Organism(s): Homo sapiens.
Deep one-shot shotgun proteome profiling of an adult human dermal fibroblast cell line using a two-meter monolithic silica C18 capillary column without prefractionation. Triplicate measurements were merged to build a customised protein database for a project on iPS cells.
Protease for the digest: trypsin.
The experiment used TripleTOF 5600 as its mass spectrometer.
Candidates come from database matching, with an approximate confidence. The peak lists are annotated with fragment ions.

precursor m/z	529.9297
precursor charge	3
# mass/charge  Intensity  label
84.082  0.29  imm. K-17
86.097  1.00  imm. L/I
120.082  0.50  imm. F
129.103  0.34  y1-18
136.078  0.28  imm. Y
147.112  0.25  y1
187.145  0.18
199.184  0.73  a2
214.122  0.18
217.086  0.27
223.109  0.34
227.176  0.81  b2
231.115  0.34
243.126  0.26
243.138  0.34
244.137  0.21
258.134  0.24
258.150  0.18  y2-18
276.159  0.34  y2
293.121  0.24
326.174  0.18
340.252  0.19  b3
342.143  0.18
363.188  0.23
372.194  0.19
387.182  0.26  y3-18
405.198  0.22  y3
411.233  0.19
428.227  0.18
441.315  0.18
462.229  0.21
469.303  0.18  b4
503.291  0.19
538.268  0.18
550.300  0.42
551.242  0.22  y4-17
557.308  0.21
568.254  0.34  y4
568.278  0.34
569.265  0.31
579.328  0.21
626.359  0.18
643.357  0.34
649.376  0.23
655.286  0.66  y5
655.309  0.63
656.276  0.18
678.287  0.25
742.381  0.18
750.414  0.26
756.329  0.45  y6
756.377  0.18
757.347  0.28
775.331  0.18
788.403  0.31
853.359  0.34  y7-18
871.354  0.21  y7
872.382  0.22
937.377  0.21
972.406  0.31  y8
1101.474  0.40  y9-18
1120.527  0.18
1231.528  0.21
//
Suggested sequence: LLLEFTDTSYEEK
Chance of being right: 99%
Modified residues: none | Chemical formula: C72H110N14O26 | Precursor mass error: -2.7 ppm | Matched intensity: 46% | Cleavages seen: 11 of 12 | Taxon: Homo sapiens | Order taken from the database: none